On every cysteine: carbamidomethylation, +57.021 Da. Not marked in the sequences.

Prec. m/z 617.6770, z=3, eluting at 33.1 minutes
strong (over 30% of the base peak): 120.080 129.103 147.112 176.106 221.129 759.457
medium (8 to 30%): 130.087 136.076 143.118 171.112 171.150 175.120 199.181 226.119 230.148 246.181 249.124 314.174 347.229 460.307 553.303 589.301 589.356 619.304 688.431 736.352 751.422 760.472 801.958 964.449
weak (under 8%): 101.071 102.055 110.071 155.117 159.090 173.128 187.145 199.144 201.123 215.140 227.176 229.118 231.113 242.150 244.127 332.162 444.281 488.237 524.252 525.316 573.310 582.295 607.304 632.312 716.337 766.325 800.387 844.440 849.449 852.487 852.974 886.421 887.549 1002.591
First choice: FTTKEEIDKAVELTVK 99%
Modifications: none
Share of listed intensity explained: 74%
Bonds covered: 14 of 15
Measured neutral mass: 1850.009 Da
Marked peaks: 102.055 -> imm. E | 120.080 -> imm. F | 129.103 -> y1-H2O | 130.087 -> y1-NH3 | 143.118 -> internal AV-CO | 147.112 -> y1 | 171.112 -> internal AV | 173.128 -> internal TV-CO | 187.145 -> internal LT-CO | 201.123 -> internal TV | 215.140 -> internal LT | 221.129 -> a2 | 229.118 -> internal ID | 230.148 -> internal TK | 231.113 -> b2-H2O | 244.127 -> internal DK | 246.181 -> y2 | 249.124 -> b2 | 332.162 -> b3-H2O | 347.229 -> y3 | 444.281 -> y8++ | 460.307 -> y4 | 488.237 -> internal TKEE | 582.295 -> b10++ | 589.301 -> b5-H2O | 589.356 -> y5 | 607.304 -> b5 | 688.431 -> y6 | 736.352 -> b6 | 751.422 -> y13++ | 759.457 -> y7 | 801.958 -> y14++ | 844.440 -> b15-NH3++ | 849.449 -> b7 | 852.487 -> y15++ | 887.549 -> y8 | 964.449 -> b8 | 1002.591 -> y9

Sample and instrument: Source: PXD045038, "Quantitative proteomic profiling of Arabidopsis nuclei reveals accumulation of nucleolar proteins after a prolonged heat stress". Species sampled: Arabidopsis thaliana. The sample: strain: Col-0; material: seedling nuclei; time: 15-day-old seedlings; medium: MS medium with 1% sucrose; extract: nuclear protein extract. Proteins were subjected to digestion with trypsin. The instrument used was Q Exactive Plus.